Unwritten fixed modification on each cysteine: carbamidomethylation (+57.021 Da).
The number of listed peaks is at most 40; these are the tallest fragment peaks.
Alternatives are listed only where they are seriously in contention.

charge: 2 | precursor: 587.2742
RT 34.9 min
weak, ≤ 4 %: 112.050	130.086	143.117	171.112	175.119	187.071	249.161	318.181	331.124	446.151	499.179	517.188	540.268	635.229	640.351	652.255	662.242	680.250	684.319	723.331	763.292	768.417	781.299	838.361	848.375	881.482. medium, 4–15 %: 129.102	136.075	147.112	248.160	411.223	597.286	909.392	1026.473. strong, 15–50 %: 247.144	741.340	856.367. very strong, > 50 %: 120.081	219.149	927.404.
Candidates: {"FVADGSGEYTK": 0.99}
Calculated mass: 1172.5350 Da; Mass error: -1.0 ppm; Matched intensity: 93%; Bonds covered: 10 of 10; Order taken from the database: none
Assigned peaks: 147.112: y_1, 248.160: y_2, 411.223: y_3, 540.268: y_4, 597.286: y_5, 684.319: y_6, 741.340: y_7, 856.367: y_8, 927.404: y_9, 1026.473: y_10, 247.144: b_2, 318.181: b_3, 129.102: y_1-H2O, 130.086: y_1-NH3, 723.331: y_7-H2O, 838.361: y_8-H2O, 909.392: y_9-H2O, 219.149: a_2, 143.117: int(VA-CO), 171.112: int(VA), 187.071: int(AD), 331.124: int(ADGS), 120.081: F immonium, 136.075: Y immonium

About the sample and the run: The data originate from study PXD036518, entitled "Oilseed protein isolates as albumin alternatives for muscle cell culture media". Experimental condition: organism: Brassica napus; material: rapeseed protein isolate; extract: alkaline extraction, acid precipitation, soluble at pH 7.2, ultrafiltration 3 kDa. Enzyme used for proteolysis: trypsin. Acquisition: HCD on Orbitrap Exploris 480.